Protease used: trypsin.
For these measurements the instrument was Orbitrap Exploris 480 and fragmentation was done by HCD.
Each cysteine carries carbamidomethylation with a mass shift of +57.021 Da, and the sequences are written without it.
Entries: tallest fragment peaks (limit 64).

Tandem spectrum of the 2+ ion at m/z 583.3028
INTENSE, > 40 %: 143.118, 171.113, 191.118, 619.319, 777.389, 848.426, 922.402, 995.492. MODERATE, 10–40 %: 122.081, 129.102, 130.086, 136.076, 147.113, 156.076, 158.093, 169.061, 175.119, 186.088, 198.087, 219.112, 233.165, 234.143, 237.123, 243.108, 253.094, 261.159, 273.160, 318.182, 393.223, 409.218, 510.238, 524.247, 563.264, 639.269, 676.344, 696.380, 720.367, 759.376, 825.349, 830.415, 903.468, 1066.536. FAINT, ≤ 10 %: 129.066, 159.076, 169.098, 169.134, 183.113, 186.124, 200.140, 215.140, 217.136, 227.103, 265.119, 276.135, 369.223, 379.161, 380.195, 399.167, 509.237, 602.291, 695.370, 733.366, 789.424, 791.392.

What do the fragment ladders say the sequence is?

The precursor appears at m/z 583.3028 with charge 2+; its neutral mass is 1164.591 Da.

y ladder from the C-terminus, baseline water + proton = 19.018:
y1 175.119: +156.101 = R
y3 393.223: +218.104 = maybe A + F; order not shown
y5 619.319: +226.096 = maybe E + P; order not shown
y6 720.367: +101.048 = T
y7 777.389: +57.022 = G
y8 848.426: +71.037 = A
y9 995.492: +147.066 = F
y10 1066.536: +71.044 = A
Interval from the last y ion to the full peptide (MH+): 99.06 = V

b-ion ladder, read starting at the N-terminus, from a single proton (1.007):
b2 171.113: +170.106 = maybe A + V, or G + L/I; order not shown
b3 318.182: +147.069 = F

That gives VAFAGT{226.096}{218.104}R; these steps do not settle the rest.

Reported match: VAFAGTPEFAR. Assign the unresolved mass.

The gap of 226.096 is PE, calculated 226.095.
The gap of 218.104 is FA, calculated 218.106.
Its calculated mass is 1164.593 Da, and the precursor gives 1164.591.

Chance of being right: 99%
Peak assignments:
mz,ion
175.119,y1
393.223,y3
619.319,y5
720.367,y6
777.389,y7
848.426,y8
995.492,y9
1066.536,y10
171.113,b2
318.182,b3
158.093,y1-NH3
602.291,y5-NH3
759.376,y7-H2O
380.195,y7-H2O++
830.415,y8-H2O
143.118,a2
129.066,internal AG
159.076,internal GT
191.118,internal AF-CO
219.112,internal AF
227.103,internal PE
276.135,internal FAG
Looks chimeric with: TYNILMAEGR, 2+, precursor 584.29. Ions: b2 265.119, b3 379.161, y5 563.264, y6 676.344, y7 789.424, y8 903.468